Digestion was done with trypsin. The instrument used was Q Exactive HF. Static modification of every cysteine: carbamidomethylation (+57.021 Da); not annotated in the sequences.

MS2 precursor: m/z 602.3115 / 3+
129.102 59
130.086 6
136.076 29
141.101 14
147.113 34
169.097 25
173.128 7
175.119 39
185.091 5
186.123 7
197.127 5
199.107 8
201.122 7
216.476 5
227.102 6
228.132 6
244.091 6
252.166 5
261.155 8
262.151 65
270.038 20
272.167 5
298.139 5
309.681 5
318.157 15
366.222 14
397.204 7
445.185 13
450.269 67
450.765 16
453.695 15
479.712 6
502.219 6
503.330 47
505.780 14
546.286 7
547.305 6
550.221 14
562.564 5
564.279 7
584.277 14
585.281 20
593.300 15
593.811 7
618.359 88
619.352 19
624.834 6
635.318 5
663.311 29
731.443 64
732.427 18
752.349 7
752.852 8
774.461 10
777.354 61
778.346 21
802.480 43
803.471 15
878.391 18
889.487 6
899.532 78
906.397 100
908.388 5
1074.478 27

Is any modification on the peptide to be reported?
The answer is no.

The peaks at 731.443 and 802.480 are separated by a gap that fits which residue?
They sit 71.037 apart, and that matches alanine (A) (residue mass 71.037).

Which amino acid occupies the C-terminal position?
Arginine, written R.

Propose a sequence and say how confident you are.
{"DDRYLNEPAIDTVKR": "99%"}

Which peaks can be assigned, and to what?
b7 = 906.40, y5 = 618.36, y8 = 899.53, y8++ = 450.27, y6 = 731.44, b6 = 777.35, y4 = 503.33, y7 = 802.48, y1 = 175.12, imm(Y) = 136.08, b5 = 663.31, b9 = 1074.48, int PA = 169.10, b10-H2O++ = 585.28, y11-H2O++ = 619.35, b7++ = 453.70, int PA-CO = 141.10, y6++ = 366.22, b4 = 550.22, y9-H2O++ = 505.78, b7-NH3++ = 445.19, int EP-CO = 199.11, int TV = 201.12, int TV-CO = 173.13, int NE = 244.09, int EP = 227.10, int LN = 228.13, b8++ = 502.22, y5++ = 309.68, a5 = 635.32, int EPA = 298.14, y4++ = 252.17

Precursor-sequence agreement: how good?
The computed m/z is 602.3111; the error is therefore +0.6 ppm.

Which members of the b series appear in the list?
b4, b5, b6, b7, b8 and b9.